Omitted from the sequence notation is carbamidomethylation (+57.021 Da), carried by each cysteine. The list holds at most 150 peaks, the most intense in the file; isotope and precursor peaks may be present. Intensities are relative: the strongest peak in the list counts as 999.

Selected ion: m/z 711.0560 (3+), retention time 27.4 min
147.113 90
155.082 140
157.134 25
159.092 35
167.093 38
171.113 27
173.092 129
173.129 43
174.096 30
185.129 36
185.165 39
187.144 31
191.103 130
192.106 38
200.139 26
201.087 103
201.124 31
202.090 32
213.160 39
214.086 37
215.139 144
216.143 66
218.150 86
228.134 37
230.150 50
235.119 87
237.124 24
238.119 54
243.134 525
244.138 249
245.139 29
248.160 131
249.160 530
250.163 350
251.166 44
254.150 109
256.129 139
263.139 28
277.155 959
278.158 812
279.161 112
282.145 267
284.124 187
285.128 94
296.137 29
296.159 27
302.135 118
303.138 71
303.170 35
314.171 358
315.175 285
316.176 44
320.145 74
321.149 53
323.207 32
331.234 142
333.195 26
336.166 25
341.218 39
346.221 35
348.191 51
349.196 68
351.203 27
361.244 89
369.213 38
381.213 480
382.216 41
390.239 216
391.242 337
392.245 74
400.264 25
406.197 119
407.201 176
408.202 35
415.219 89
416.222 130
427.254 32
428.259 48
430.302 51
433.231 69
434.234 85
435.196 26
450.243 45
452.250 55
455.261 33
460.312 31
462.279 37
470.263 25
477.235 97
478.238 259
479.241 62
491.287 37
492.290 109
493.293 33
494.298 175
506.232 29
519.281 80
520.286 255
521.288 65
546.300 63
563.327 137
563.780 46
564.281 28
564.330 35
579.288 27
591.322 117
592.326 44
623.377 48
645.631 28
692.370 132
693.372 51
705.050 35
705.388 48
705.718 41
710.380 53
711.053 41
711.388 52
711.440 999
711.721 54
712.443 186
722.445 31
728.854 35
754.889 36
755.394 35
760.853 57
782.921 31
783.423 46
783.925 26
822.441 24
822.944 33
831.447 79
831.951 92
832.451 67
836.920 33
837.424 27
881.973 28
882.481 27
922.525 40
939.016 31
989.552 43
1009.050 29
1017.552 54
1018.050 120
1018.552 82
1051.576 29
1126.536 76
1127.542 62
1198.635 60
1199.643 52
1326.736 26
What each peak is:
  147.113 y1
  248.160 y2
  361.244 y3
  460.312 y4
  623.377 y5
  722.445 y6
  922.525 y8
  1051.576 y9
  1198.635 y10
  1326.736 y11
  782.921 y13^2+
  831.447 y14^2+
  881.973 y15^2+
  1017.552 y18^2+
  155.082 b2
  256.129 b3
  369.213 b4
  470.263 b5
  754.889 b14^2+
  230.150 y2-18
  822.441 y14-18^2+
  238.119 b3-18
  351.203 b4-18
  452.250 b5-18
  228.134 a3
  341.218 a4
  705.050 parent-18^3+
  711.053 parent^3+
  705.388 parent-18^3+ 13C
  705.718 parent-18^3+ 13C2
  711.388 parent^3+ 13C
  711.721 parent^3+ 13C2
  755.394 b14^2+ 13C
  783.423 y13^2+ 13C
  783.925 y13^2+ 13C2
  822.944 y14-18^2+ 13C
  831.951 y14^2+ 13C
  832.451 y14^2+ 13C2
  882.481 y15^2+ 13C
  1018.050 y18^2+ 13C
  1018.552 y18^2+ 13C2
  1199.643 y10 13C
Proposed sequence: PGTITPHTKFEAEVYVLTK, 90%
PTMs: none | Precursor mass error: +4.7 ppm | Bond coverage: 16 of 18 | Protein match: Elongation factor Tu (tuf, A0A1H3D2Z4) | Protein positions: 299-317 | Taxon: Tepidimicrobium xylanilyticum | Measured neutral mass: 2130.146 Da

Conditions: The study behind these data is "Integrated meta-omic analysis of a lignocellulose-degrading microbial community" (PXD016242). Sample details: organism: SEM1b microbial consortium (Ruminiclostridium thermocellum, Coprothermobacter proteolyticus, Methanothermobacter thermautotrophicus and others); material: cells from culture; medium: spruce cellulose medium; time: 38 h. The protein sample was treated with trypsin for digestion. Instrument = Q Exactive; fragmentation = HCD.